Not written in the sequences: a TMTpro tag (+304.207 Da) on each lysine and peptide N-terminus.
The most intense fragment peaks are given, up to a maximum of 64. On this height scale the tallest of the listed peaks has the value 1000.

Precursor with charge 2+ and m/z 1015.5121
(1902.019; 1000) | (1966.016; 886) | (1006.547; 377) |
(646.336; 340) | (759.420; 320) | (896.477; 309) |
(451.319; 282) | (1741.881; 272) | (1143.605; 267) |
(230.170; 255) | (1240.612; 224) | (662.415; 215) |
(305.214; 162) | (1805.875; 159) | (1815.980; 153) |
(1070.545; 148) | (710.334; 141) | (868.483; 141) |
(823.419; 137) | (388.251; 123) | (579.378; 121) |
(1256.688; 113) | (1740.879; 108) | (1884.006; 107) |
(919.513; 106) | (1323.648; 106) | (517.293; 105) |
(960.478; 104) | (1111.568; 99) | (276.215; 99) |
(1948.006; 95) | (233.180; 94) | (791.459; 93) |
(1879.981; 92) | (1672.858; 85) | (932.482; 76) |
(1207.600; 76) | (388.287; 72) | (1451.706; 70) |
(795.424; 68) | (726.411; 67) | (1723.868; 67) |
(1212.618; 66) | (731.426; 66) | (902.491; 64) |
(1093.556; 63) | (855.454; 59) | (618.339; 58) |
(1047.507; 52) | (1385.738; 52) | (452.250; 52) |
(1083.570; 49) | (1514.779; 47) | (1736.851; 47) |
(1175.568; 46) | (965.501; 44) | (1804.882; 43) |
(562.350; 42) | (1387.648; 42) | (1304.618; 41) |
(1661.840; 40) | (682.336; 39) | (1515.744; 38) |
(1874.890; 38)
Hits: {"M[+15.9949]EELHSQEM[+15.9949]QK": "99%"}
Backbone bonds with an ion: 9 of 10
From protein: Splicing factor, proline- and glutamine-rich (Sfpq, Q8VIJ6)
Taxon: Mus musculus
Order not shown by the fragments: none
Peak assignments:
305.214  intact tag
451.319  y_1
452.250  b_1
517.293  b_2-CH4SO
562.350  y_2-NH3
579.378  y_2
646.336  b_3-CH4SO
662.415  y_3-CH4SO
682.336  a_3
710.334  b_3
726.411  y_3
759.420  b_4-CH4SO
791.459  y_4-CH4SO
795.424  a_4
823.419  b_4
855.454  y_4
896.477  b_5-CH4SO
919.513  y_5-CH4SO
932.482  a_5
960.478  b_5
965.501  y_5-H2O
1006.547  y_6-CH4SO
1047.507  b_6
1070.545  y_6
1111.568  b_7-CH4SO
1143.605  y_7-CH4SO
1175.568  b_7
1207.600  y_7
1240.612  b_8-CH4SO
1256.688  y_8-CH4SO
1304.618  b_8
1385.738  y_9-CH4SO
1387.648  b_9-CH4SO
1514.779  y_10-CH4SO

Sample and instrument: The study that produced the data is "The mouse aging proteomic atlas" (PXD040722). The sample originates from Mus musculus. Experimental condition: strain: C57BL/6J; genotype: wild type; mixed in run: ages 6, 15, 24 and 30 months. Protease for the digest: trypsin. Mass spectrometer: Orbitrap Fusion Lumos.